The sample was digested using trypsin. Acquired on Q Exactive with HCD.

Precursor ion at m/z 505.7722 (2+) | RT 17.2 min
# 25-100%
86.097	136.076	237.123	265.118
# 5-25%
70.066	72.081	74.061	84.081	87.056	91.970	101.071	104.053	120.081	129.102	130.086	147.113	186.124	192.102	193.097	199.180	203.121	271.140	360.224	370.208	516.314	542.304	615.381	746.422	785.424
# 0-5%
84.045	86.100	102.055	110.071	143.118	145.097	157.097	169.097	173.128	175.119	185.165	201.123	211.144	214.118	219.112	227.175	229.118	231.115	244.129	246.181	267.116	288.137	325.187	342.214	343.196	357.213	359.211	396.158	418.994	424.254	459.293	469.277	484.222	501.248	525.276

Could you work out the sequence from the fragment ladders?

Neutral precursor mass: 1009.530 Da, from m/z 505.7722 at charge 2+.

y series (read from the C-terminus; start 19.018, water plus a proton):
y1 147.113: +128.095 = K
y2 246.181: +99.068 = V
y3 360.224: +114.043 = N
y4 459.293: +99.069 = V
y5 516.314: +57.021 = G
y6 615.381: +99.067 = V
y7 746.422: +131.041 = M
What remains between the final y ion and the whole peptide (MH+)? 264.12 = a gap that fits T + Y (order open)

b series (read from the N-terminus; start 1.007, a proton):
b2 265.118: +264.111 = a gap that fits T + Y (order open)
b3 396.158: +131.040 = M

Together the steps give [gap 264.111]MVGVNVK, with each open stretch written as its mass.

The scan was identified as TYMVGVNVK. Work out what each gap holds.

TY accounts for the 264.111 gap (calc. 264.111).
Peptide mass: 1009.527 Da (calculated).

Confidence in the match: near certain
Peak labels: immonium V at 72.081, a1 at 74.061, immonium K-NH3 at 84.081, immonium N at 87.056, immonium M at 104.053, y1-H2O at 129.102, y1-NH3 at 130.086, immonium Y at 136.076, y1 at 147.113, int(VG) at 157.097, int(VN-CO) at 186.124, int(MV-CO) at 203.121, int(VN) at 214.118, int(MV) at 231.115, a2 at 237.123, y2 at 246.181, b2 at 265.118, int(GVN) at 271.140, int(MVG) at 288.137, y3-H2O at 342.214, y3-NH3 at 343.196, y3 at 360.224, int(VGVN) at 370.208, b3 at 396.158, y4 at 459.293, y5 at 516.314, y6 at 615.381, y7 at 746.422